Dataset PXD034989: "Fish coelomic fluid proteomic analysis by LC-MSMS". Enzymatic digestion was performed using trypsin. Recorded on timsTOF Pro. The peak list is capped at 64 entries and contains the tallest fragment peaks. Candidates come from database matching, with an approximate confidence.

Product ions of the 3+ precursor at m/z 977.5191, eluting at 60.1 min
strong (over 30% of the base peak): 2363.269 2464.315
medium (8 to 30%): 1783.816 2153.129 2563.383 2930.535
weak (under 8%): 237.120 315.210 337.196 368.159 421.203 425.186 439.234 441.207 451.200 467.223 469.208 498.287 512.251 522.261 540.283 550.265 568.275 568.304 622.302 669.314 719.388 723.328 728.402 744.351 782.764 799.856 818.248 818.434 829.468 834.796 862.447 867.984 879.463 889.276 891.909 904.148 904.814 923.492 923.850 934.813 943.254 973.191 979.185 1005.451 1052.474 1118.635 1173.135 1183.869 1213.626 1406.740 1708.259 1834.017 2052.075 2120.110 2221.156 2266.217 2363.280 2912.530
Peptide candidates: {"YGFVTPLTSMVVTKPQGETSQVAHKPK": 0.90}
Modified residues: none
Elemental formula: C132H212N34O39S
Calculated monoisotopic mass: 2929.5372 Da
Backbone bonds with an ion: 11 of 26
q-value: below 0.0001
Measured neutral mass: 2929.535 Da
Residues whose order the peaks leave open: Y1-F3, S9-M10, T13-K14, P15-E18, T19-K27
Peak assignments: int(AHK) = 337.196 | b3 = 368.159 | a4 = 439.234 | b4 = 467.223 | y9^2+ = 498.287 | a5 = 540.283 | b5-18 = 550.265 | b5 = 568.275 | y15^2+ = 818.434 | y16^2+ = 867.984 | b8 = 879.463 | y22-18^2+ = 1173.135 | y13 = 1406.740 | y17 = 1834.017 | y19 = 2052.075 | y20 = 2153.129 | y21 = 2266.217 | y22 = 2363.280 | y23 = 2464.315 | y24 = 2563.383 | precursor = 2930.535